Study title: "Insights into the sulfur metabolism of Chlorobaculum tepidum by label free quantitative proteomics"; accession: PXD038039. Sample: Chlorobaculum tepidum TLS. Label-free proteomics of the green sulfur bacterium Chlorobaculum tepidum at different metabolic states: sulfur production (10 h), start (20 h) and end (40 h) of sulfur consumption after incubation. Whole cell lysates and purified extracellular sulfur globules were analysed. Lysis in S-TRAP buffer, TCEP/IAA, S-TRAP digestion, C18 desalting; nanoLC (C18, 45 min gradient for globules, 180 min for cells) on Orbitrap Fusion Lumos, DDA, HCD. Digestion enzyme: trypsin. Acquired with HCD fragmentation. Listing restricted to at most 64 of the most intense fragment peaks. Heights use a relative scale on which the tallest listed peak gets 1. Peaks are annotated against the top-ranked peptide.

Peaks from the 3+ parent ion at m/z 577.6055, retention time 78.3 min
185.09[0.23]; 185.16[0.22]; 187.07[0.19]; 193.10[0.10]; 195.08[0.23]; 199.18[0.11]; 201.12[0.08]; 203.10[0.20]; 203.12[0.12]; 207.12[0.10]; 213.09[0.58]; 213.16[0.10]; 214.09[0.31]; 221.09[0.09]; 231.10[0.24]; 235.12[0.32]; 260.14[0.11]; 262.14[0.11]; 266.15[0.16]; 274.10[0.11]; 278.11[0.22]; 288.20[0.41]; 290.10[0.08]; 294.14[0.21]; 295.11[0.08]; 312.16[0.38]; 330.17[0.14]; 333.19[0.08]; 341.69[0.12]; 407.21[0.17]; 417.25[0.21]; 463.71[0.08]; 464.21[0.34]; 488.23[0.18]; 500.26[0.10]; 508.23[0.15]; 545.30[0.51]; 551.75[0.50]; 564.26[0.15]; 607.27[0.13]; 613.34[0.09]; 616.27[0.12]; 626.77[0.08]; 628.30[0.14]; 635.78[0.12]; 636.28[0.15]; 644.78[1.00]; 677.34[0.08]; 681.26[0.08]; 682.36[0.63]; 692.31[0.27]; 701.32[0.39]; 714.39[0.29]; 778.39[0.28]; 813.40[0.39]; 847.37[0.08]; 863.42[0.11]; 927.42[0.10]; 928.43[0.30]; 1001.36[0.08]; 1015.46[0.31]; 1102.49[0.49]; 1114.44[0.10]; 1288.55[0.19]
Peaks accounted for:
ion	m/z
y2	288.20
y3	417.25
y4	545.30
y5	682.36
y5^2	341.69
y6	813.40
y6^2	407.21
y7	928.43
y8	1015.46
y8^2	508.23
y9	1102.49
y9^2	551.75
y10^2	616.27
y11	1288.55
y11^2	644.78
y12^2	701.32
b2	231.10
b3	330.17
y10-H2O^2	607.27
y11-H2O^2	635.78
y11-NH3^2	636.28
b2-H2O	213.09
b3-H2O	312.16
a2	203.10
internal VL-CO	185.16
internal GE	187.07
internal TV	201.12
internal VL	213.16
internal GES	274.10
internal SSD	290.10
Assignment: ETVLGESSDMHQEIR (99%)
Calculated monoisotopic mass: 1729.7941 Da
Explained intensity: 62%
Bonds covered: 12 of 14
Protein: Uncharacterized protein (CT1213, Q8KD42)
Likely also present: GYGVTLGNAM[+15.9949]R (2+, m/z 577.79): b2 221.09, b3 278.11, y5 564.26, y6 677.34, y7 778.39